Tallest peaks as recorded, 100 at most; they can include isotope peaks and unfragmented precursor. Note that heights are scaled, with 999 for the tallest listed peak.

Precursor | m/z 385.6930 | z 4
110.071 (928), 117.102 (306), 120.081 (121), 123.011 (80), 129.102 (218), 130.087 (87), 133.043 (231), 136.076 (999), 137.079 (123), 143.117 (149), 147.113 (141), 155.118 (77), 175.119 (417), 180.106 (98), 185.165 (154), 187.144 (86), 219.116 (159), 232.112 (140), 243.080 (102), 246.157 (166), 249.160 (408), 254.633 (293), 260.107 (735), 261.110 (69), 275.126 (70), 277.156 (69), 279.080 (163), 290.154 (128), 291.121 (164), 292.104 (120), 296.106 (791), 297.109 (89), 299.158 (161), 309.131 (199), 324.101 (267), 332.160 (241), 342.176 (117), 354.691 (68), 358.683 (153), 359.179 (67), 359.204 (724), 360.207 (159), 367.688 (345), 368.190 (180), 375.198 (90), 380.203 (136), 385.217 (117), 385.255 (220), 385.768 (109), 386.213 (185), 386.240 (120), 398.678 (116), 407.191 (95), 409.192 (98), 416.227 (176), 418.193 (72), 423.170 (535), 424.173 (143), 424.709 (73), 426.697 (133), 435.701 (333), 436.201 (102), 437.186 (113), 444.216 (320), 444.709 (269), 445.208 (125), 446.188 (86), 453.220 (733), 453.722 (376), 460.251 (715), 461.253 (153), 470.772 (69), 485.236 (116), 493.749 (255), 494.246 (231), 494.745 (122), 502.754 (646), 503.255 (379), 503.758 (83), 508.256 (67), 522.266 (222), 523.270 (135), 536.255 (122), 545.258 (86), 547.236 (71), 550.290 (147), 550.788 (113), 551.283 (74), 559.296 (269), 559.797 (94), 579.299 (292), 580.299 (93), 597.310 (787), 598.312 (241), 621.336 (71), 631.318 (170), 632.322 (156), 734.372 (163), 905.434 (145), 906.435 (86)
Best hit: VC[Carbamidomethyl]YIVGNHHTPSR (99%)
Mods: carbamidomethylation on C2
Elemental formula: C66H102N22O19S
Theoretical neutral mass: 1538.7412 Da
Precursor mass error: +1.1 ppm
Explained intensity: 71%
Neutral mass: 1538.743 Da
Residues whose order the peaks leave open: V1-C2, P11-S12
Annotated peaks: immonium Y at 136.076, immonium H at 110.071, internal C[Carbamidomethyl]Y-CO at 296.106, y5 at 597.310, b2 at 260.107, y8++ at 453.220, y3 at 359.204, y4 at 460.251, y9++ at 502.754, b3 at 423.170, y1 at 175.119, internal YI-CO at 249.160, y9++ iso1 at 503.255, y8++ iso1 at 453.722, y6++ at 367.688, y8-H2O++ at 444.216, y5-H2O at 579.299, y10++ at 559.296, y8-NH3++ at 444.709, internal C[Carbamidomethyl]Y at 324.101, y9-H2O++ at 493.749, y5 iso1 at 598.312, y9-H2O++ iso1 at 494.246, immonium C(cam) at 133.043, internal GNH at 309.131, y6++ iso1 at 368.190, y6 at 734.372, y5++ at 299.158, y3 iso1 at 360.207, y4 iso1 at 461.253, y6-H2O++ at 358.683, y10-H2O++ at 550.290, y8 at 905.434, b3 iso1 at 424.173, a2 at 232.112, y5-H2O++ at 290.154, y8-NH3++ iso1 at 445.208, immonium Y iso1 at 137.079, b4 at 536.255, y9-H2O++ iso2 at 494.745, y3-NH3 at 342.176, internal C[Carbamidomethyl]YI at 437.186, y10-H2O++ iso1 at 550.788, y3++ at 180.106, y10++ iso1 at 559.797, y5-H2O iso1 at 580.299, internal C[Carbamidomethyl]Y-CO iso1 at 297.109, internal GNHH at 446.188, y8 iso1 at 906.435, y9++ iso2 at 503.758, y7++ at 424.709, internal HH at 275.126, b2 iso1 at 261.110, internal YI at 277.156, a4 at 508.256

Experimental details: Peptides were generated by digestion with trypsin. Mass spectrometer Orbitrap Exploris 480, fragmentation HCD.